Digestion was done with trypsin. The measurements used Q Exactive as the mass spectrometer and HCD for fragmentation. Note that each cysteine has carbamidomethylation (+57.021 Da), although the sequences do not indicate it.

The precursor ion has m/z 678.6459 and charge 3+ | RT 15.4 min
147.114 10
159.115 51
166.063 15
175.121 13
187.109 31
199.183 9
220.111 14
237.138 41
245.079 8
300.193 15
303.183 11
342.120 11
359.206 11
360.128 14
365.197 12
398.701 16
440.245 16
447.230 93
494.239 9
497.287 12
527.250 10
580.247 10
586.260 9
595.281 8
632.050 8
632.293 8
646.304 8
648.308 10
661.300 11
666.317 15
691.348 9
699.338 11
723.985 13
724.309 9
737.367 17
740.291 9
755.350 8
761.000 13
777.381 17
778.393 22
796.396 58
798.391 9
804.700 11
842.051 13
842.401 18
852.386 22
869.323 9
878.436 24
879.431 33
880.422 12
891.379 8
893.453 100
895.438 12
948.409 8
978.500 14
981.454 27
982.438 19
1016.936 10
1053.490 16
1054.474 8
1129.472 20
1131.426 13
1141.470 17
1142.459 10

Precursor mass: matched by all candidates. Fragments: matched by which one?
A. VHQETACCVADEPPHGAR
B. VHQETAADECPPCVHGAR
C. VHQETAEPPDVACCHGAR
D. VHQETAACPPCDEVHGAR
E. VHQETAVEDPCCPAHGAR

VHQETAADECPPCVHGAR, choice B. Matched b and y ions stand at 8 for A, 18 for B, 8 for C, 9 for D and 8 for E.

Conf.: almost certain, 99%
Identified fragments: y1 +R 175.12, y3 +GA 303.18, y4 +H 440.25, y6 +CV 699.34, y7 +P 796.40, y7^2+ 398.70, y8 +P 893.45, y8^2+ 447.23, y9 +C 1053.49, y9^2+ 527.25, b2 +VH 237.14, b3 +Q 365.20, b4 +E 494.24, b5 +T 595.28, b6 +A 666.32, b7 +A 737.37, b8 +D 852.39, b9 +E 981.45, b10 +C 1141.47, b6-H2O 648.31, DE internal 245.08